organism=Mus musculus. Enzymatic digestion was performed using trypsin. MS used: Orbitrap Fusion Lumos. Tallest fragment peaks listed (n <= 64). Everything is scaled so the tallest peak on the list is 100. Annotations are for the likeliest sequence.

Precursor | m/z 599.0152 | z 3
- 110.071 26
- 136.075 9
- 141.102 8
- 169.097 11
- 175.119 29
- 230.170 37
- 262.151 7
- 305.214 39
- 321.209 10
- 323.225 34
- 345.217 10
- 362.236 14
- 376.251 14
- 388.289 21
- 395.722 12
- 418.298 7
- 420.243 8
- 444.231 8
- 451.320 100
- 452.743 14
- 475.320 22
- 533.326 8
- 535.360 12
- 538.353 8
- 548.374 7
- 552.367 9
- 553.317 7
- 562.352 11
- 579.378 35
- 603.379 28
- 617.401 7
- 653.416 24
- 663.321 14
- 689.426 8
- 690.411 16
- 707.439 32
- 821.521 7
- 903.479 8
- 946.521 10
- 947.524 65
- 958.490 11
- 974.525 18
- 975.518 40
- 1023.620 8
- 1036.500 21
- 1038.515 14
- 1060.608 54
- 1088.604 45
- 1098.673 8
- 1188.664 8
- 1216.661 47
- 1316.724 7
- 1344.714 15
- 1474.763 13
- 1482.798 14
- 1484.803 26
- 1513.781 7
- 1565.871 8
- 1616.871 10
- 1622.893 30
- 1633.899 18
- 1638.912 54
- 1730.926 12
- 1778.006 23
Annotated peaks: y1 451.320; y2 579.378; y3 707.439; b4^2 395.722; b5^2 452.743; b6 975.518; b7 1088.604; b8 1216.661; b9 1344.714; y2-NH3 562.352; y3-H2O 689.426; y3-NH3 690.411; y9-H2O 1316.724; b5-NH3^2 444.231; b6-NH3 958.490; a6 947.524; a7 1060.608; a8 1188.664; intact tag 305.214
Best match: (+304.21)-RAEENALQQK(+304.21)
ID confidence: 99%
Other contenders: none in contention
Mods: a TMTpro tag on the N-terminus and a TMTpro tag on K10
Chemical formula: C64[13C]14H133N19[15N]4O24
Calculated monoisotopic mass: 1794.0245 Da
Mass error: -0.4 ppm
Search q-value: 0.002
Protein match: Desmoplakin (Dsp, E9Q557)
Residues: 1281-1290
Protein's organism: Mus musculus
Measured neutral mass: 1794.024 Da
Residues the ladder does not order: R1-E4